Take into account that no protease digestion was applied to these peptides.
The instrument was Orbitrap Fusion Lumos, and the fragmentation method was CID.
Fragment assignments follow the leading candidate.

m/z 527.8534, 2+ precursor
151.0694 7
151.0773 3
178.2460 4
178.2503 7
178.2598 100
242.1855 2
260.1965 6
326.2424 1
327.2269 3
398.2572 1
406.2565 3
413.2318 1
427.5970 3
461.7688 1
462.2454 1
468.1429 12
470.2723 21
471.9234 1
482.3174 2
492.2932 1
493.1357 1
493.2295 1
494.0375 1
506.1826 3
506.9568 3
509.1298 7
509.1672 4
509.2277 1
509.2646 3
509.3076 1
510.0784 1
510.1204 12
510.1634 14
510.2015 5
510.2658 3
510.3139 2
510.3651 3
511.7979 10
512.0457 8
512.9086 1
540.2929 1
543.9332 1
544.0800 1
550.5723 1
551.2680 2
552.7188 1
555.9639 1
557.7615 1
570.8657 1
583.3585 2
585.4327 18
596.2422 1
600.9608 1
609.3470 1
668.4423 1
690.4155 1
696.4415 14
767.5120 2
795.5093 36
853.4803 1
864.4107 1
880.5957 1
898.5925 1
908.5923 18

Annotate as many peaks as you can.
y(2)-H2O = 242.1855 | y(2) = 260.1965 | LLV internal = 326.2424 | b(7)^2+ = 398.2572 | b(4) = 470.2723 | b(5) = 583.3585 | y(5) = 585.4327 | a(6) = 668.4423 | b(6) = 696.4415 | a(7) = 767.5120 | b(7) = 795.5093 | a(8) = 880.5957 | y(8) = 898.5925 | b(8) = 908.5923

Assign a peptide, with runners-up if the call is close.
RVVDLLVIK (confidence 99%)